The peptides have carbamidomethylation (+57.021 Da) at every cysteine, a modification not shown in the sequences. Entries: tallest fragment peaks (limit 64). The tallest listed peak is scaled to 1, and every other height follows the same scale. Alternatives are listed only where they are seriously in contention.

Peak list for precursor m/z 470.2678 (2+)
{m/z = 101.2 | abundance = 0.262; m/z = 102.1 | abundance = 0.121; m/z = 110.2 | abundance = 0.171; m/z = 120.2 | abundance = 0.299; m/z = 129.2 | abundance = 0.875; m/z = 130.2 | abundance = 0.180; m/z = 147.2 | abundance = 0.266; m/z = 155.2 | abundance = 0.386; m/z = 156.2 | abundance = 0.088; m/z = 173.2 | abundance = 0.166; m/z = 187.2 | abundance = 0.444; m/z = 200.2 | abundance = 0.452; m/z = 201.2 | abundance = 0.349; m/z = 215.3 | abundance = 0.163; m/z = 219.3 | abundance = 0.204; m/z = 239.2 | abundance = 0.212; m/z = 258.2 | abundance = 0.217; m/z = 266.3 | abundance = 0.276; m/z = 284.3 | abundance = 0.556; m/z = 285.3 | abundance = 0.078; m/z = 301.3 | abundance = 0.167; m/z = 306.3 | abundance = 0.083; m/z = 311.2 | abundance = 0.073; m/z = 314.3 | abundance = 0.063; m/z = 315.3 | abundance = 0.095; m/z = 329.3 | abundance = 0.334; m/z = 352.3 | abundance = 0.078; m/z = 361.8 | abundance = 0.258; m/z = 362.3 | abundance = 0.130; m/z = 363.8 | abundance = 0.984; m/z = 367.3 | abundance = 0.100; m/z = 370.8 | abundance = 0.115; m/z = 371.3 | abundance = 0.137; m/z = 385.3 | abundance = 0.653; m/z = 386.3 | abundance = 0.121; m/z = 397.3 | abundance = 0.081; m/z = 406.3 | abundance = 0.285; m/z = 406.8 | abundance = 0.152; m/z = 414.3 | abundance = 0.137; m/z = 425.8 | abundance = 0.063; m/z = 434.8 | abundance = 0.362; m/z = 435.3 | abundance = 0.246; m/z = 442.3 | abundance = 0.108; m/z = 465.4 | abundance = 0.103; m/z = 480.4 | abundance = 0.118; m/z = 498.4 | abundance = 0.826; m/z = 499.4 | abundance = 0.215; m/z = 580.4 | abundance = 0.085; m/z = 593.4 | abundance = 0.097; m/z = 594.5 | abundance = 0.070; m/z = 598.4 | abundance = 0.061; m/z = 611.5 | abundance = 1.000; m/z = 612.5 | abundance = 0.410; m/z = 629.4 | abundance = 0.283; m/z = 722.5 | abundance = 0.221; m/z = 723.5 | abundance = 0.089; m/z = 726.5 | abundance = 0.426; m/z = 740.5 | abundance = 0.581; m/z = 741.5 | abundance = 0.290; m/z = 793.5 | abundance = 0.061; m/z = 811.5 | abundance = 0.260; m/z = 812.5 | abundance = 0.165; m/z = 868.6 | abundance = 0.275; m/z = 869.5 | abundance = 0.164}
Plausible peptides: {"AGAEIITHK": "99%"}
Mods: none
Molecular formula: C41H70N12O13
Calculated monoisotopic mass: 938.5185 Da
Backbone bonds with an ion: 8 of 8
Source protein: Glycosyl transferase family 2 (Nmar_0165, A9A1U0)
Protein's organism: Nitrosopumilus maritimus
Measured neutral mass: 938.521 Da
Marked peaks:
101.2  a2
110.2  Imm-H
129.2  b2
147.2  y1
200.2  b3
266.3  y2-H2O
284.3  y2
306.3  y5 2+
311.2  b4-H2O
329.3  b4
367.3  y3-H2O
370.8  y6 2+
385.3  y3
386.3  y3 isotope
397.3  b8 2+ or y7-H2O 2+
406.3  y7 2+
414.3  a5
425.8  y8-H2O 2+
434.8  y8 2+
442.3  b5
480.4  y4-H2O
498.4  y4
499.4  y4 isotope
593.4  y5-H2O
611.5  y5
612.5  y5 isotope
722.5  y6-H2O
740.5  y6
741.5  y6 isotope
811.5  y7
812.5  y7 isotope
868.6  y8
869.5  y8 isotope

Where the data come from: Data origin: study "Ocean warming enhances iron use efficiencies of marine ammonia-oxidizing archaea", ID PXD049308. Source organism: Nitrosopumilus maritimus SCM1. Sample conditions: strain: SCM1; material: whole cells; medium: trace metal clean medium with 1 mM ammonia. Cleaved with trypsin. The experiment used Orbitrap Fusion as its mass spectrometer. Fragment tolerance: 0.5 m/z.